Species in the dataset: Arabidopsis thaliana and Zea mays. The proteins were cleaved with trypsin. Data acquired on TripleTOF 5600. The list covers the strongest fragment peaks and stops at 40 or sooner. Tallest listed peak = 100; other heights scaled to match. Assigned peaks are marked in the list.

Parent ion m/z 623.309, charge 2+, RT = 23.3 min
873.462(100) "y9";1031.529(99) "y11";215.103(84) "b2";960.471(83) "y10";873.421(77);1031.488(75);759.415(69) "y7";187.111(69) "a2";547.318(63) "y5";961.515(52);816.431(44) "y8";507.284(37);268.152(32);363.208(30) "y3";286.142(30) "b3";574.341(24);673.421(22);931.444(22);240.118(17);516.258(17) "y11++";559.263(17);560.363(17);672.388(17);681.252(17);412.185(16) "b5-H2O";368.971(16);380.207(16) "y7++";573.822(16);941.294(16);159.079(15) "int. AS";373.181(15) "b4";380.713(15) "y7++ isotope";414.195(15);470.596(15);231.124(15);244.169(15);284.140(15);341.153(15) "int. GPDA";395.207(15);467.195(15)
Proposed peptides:
#1 DVASGGPDALSTR - near certain, 99%
Modified residues: none
Molecular formula: C50H84N16O21
Monoisotopic mass: 1244.5997 Da
Intensity explained: 58%
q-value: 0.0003